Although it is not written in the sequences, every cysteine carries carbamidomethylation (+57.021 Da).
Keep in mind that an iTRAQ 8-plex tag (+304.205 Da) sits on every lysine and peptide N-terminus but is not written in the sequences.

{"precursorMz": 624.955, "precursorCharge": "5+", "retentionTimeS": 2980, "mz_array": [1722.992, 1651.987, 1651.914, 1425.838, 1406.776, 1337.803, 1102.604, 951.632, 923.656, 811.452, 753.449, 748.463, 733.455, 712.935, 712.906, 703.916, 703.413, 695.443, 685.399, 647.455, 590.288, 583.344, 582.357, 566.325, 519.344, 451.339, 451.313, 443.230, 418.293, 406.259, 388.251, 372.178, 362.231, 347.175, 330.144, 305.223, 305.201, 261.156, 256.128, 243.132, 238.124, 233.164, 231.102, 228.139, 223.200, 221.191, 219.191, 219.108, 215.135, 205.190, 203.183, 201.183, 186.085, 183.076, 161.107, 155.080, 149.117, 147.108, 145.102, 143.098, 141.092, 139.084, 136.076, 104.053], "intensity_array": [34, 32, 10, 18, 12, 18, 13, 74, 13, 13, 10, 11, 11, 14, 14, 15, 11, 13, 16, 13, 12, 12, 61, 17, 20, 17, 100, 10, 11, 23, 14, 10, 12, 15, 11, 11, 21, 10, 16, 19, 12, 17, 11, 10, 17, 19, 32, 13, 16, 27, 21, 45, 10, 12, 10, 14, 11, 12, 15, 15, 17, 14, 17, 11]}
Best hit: TLKPGTMSVQAFLEEANLMK
How sure: confident, 99%
Modifications: only the fixed ones | Chemical formula: C118[13C]21H234N33[15N]3O39S2 | Intensity explained: 39% | Bond coverage: 10 of 19 | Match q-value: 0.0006 | Source protein: Tyrosine-protein kinase (LYN, A0ABI7XVN4) | Species: Felis catus | Order not fixed by the main ion series: P4-M7, V9-Q10, F12-N17
What each peak is:
- 451.313: y(1) +K
- 582.357: y(2) +M
- 695.443: y(3) +L
- 406.259: b(1) +T
- 519.344: b(2) +L
- 951.632: b(3) +K
- 1337.803: b(7)
- 712.935: b(8)^2 +S
- 1651.987: b(10) +VQ
- 1722.992: b(11) +A
- 703.916: b(8)-18^2
- 753.449: b(9)-18^2
- 923.656: a(3)
- 256.128: int(PGT)
- 372.178: int(LEE)
- 104.053: imm M

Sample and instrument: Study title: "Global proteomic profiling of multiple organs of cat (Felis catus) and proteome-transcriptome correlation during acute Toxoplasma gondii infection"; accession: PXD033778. Sample from Felis catus. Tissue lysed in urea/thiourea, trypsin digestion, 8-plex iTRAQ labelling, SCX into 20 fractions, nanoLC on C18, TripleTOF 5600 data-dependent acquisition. The sample: time: 7 days post-infection. Proteins were subjected to digestion with trypsin. The data come from TripleTOF 5600.